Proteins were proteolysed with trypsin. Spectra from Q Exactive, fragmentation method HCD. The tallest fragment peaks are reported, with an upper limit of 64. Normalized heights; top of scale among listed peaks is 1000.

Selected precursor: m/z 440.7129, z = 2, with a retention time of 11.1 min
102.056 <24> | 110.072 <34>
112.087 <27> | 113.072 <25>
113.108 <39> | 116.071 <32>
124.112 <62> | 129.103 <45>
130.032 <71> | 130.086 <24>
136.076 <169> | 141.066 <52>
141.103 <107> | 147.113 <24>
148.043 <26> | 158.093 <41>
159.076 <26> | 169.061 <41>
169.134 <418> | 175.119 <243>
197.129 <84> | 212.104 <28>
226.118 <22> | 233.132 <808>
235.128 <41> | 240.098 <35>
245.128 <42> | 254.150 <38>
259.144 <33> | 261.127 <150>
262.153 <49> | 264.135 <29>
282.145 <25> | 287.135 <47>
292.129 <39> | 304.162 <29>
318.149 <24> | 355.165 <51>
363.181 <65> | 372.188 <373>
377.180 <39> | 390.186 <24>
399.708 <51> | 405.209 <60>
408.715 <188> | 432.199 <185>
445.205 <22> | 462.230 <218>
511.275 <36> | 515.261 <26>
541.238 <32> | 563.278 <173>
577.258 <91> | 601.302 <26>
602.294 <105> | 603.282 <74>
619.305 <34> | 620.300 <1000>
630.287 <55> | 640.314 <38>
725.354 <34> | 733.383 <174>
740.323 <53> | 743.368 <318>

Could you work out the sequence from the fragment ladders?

The 2+ precursor ion, m/z 440.7129, has neutral mass 879.411 Da.

We read the y series from the C-terminus, starting from water plus a proton (19.018):
y1 175.119: +156.101 = R
y2 304.162: +129.043 = E
y3 405.209: +101.047 = T
y4 462.230: +57.021 = G
y5 563.278: +101.048 = T
y6 620.300: +57.022 = G
y7 733.383: +113.083 = L/I
Subtracting the last y ion from MH+: 147.04 = M(+15.99)

b ions in order from the N-terminus, measured from a proton (1.007):
b2 261.127: +260.120 = a gap that fits L/I + M(+15.99), or P + Y (order open)
b3 318.149: +57.022 = G

The match is the peptide M[+15.9949]LGTGTER. Its calculated mass is 879.412 Da. Telling L from I takes more than these masses.

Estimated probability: 99%
Fragment assignments:
mz,ion
175.119,y1
304.162,y2
405.209,y3
462.230,y4
563.278,y5
282.145,y5++
620.300,y6
733.383,y7
261.127,b2
318.149,b3
158.093,y1-NH3
287.135,y2-NH3
445.205,y4-NH3
602.294,y6-H2O
197.129,b2-CH4SO
254.150,b3-CH4SO
233.132,a2
408.715,p-CH4SO++
432.199,p-NH3++
141.066,GT-H2O internal
159.076,GT internal
102.056,imm(E)
112.087,imm(R-NH3)